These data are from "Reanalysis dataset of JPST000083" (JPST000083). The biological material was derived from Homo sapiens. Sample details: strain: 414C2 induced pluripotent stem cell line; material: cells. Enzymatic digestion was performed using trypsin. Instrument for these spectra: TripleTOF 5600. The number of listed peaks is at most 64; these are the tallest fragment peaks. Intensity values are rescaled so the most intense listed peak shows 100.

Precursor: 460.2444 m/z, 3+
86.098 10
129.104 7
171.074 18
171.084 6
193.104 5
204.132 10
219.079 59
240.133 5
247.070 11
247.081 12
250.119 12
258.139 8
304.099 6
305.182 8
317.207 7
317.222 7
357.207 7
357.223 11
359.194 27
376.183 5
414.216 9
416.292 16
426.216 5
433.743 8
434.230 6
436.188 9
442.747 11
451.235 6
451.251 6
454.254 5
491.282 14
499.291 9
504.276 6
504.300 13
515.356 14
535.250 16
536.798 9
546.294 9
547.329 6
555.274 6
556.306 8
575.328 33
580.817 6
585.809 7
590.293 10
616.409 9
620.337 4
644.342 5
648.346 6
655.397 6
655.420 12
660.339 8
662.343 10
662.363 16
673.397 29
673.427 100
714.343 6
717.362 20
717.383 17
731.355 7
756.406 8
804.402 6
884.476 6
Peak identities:
204.132 y2 +GK
305.182 y3 +T
491.282 y5 +SV
620.337 y6 +E
717.383 y7 +P
359.194 y7(2+)
804.402 y8 +S
357.223 b3 +RSI
504.300 b4 +F
575.328 b5 +A
662.363 b6 +S
129.104 y1-H2O
644.342 b6-H2O
454.254 precursor-H2O(3+)
86.098 imm L/I
Likeliest peptide: RSIFASPESVTGK (confidence 99%)
Calculated mass: 1377.7252 Da
Error: -10.0 ppm
Cleavages seen: 8 of 12
Source protein: Survival of motor neuron-related-splicing factor 30 (SMNDC1, O75940)
Species: Homo sapiens
Observed mass: 1377.711 Da
Order not fixed by the main ion series: R1-I3, S9-V10, G12-K13